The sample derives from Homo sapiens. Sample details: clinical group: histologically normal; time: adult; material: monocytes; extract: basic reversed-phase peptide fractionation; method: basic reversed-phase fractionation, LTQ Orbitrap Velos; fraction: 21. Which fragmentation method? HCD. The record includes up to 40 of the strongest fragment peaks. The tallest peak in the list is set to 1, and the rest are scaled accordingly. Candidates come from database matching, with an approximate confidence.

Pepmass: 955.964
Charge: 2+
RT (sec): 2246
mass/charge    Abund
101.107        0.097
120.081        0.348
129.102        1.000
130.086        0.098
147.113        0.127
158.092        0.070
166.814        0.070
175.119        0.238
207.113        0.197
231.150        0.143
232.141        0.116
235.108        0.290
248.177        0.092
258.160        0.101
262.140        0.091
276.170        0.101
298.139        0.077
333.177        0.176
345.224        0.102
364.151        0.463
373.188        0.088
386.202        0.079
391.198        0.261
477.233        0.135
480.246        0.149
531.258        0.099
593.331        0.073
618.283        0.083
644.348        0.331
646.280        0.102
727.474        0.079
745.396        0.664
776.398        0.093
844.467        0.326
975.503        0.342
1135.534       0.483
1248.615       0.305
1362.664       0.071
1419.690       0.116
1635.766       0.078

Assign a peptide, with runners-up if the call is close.
KFDTGNLC(cam)MVTGGANLGR [secure, 99%]

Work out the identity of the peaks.
  101.107 a1
  120.081 imm F
  158.092 y1-NH3
  175.119 y1
  232.141 y2
  248.177 a2
  258.160 b2-H2O
  276.170 b2
  345.224 y3
  364.151 internal-FDT
  373.188 b3-H2O
  386.202 internal-TGNL
  391.198 b3
  531.258 b5-H2O
  644.348 y7
  646.280 b6-NH3
  745.396 y8
  776.398 b7
  844.467 y9
  975.503 y10
  1135.534 y11
  1248.615 y12
  1362.664 y13
  1419.690 y14
  1635.766 y16